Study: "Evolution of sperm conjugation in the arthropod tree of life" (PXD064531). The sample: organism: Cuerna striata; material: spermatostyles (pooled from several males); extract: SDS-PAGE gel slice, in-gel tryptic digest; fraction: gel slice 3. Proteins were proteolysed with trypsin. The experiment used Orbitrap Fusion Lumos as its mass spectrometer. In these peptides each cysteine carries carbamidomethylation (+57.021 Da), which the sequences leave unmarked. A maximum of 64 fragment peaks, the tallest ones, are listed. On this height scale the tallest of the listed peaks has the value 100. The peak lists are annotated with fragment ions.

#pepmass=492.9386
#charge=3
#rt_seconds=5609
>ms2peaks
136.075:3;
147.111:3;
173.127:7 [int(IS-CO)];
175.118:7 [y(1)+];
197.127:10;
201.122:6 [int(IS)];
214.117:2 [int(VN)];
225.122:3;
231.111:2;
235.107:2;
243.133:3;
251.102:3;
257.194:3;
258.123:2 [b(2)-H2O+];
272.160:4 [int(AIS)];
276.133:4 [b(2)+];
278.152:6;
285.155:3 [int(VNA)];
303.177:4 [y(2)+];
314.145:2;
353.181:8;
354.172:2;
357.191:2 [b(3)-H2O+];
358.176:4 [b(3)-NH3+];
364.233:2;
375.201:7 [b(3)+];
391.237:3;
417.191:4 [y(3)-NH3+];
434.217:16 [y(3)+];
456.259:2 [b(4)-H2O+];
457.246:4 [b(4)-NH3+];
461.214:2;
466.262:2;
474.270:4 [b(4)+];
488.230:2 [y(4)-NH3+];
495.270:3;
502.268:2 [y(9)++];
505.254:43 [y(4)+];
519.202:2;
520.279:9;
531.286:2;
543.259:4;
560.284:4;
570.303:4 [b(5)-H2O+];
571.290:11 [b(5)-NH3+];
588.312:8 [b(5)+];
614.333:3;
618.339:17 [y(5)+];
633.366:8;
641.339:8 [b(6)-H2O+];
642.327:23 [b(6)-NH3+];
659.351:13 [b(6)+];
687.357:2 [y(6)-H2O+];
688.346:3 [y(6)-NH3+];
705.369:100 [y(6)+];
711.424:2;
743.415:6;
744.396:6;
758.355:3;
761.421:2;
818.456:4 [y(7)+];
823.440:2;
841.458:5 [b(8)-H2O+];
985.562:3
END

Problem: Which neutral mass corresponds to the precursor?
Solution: 1475.794 Da, found by subtracting 1.00728 from the m/z and multiplying the difference by 3.

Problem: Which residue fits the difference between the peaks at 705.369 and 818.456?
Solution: A difference of 113.087 is observed; it matches leucine or isoleucine (L/I), residue mass 113.084.

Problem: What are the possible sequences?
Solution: QFVVNAISLAMQR (very high)

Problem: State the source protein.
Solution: Proteasome subunit beta (g.29147, A0A1B6EJL9, Cuerna arida), residues 178 to 190.

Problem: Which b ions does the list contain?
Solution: b2, b3, b4, b5 and b6.

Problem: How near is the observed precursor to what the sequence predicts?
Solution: Theory gives m/z 492.9379; the error is then +1.4 ppm.